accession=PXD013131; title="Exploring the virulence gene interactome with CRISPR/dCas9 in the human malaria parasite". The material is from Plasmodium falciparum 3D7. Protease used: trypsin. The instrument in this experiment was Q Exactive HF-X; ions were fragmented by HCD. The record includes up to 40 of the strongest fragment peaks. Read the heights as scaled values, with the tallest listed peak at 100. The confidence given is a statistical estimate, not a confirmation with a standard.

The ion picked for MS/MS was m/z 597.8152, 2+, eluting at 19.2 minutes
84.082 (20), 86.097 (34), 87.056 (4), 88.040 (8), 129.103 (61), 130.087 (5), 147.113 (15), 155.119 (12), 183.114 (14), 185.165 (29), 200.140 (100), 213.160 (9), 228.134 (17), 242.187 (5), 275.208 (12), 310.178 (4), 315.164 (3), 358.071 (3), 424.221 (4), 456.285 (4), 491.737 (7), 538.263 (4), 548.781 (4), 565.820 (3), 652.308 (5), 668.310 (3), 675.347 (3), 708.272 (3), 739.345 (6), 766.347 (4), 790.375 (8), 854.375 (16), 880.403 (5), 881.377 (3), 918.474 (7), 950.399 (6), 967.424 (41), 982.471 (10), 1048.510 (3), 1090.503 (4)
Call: VLKDAM[+15.9949]MDKK (confidence 0.50); else VLKDAMM[+15.9949]DKK (confidence 0.50)
Same sequence; the site is what is uncertain.
Fragment annotation, assuming the first: [(129.103, "y_1-H2O"), (86.097, "imm L/I"), (185.165, "a_2"), (84.082, "imm K-NH3"), (854.375, "y_7"), (147.113, "y_1"), (275.208, "y_2"), (982.471, "y_8"), (213.160, "b_2"), (88.040, "imm D"), (790.375, "y_7-CH4SO"), (918.474, "y_8-CH4SO"), (491.737, "y_8++"), (739.345, "y_6"), (130.087, "y_1-NH3"), (456.285, "b_4"), (668.310, "y_5"), (675.347, "y_6-CH4SO"), (1048.510, "b_9"), (565.820, "parent-CH4SO++"), (315.164, "KDA internal")]